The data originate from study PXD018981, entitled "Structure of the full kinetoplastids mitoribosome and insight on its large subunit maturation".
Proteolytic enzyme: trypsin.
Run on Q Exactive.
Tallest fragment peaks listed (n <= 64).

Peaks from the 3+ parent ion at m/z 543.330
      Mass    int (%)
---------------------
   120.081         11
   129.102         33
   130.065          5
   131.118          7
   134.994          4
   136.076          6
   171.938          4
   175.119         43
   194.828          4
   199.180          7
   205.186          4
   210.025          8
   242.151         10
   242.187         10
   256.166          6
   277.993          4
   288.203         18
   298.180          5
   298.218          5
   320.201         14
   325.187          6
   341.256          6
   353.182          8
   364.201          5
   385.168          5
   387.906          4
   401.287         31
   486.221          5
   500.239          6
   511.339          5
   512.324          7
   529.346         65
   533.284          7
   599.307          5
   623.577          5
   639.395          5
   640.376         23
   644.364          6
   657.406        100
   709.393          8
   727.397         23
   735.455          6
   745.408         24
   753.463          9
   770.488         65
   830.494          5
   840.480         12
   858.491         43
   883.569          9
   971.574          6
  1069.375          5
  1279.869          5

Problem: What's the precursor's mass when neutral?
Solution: A neutral mass of 1626.968 Da follows from (m/z − 1.00728) × 3.

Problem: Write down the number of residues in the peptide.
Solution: Residues: 14.

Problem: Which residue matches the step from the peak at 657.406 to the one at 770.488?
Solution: The distance between the peaks is 113.082, which fits the residue mass of leucine or isoleucine (L/I), 113.084.

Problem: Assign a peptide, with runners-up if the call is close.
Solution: LKVSDTTLLQQLIR, probability 98%

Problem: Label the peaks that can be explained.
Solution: y1 175.119; int(LQ) 242.151; b2 242.187; y2 288.203; b3 341.256; b7-H2O^2 364.201; y3 401.287; y4-H2O 511.339; y4-NH3 512.324; y4 529.346; y5-NH3 640.376; b6 644.364; y5 657.406; b7-H2O 727.397; b7 745.408; y6-NH3 753.463; y6 770.488; a8 830.494; b8-H2O 840.480; b8 858.491; y7 883.569; b9 971.574

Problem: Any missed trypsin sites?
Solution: Yes: after K2 (1 in all).

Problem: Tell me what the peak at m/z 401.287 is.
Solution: m/z 401.287 is y3: the last 3 residues (LIR), charge 1+.

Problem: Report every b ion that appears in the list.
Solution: b2, b3, b6, b7, b8 and b9.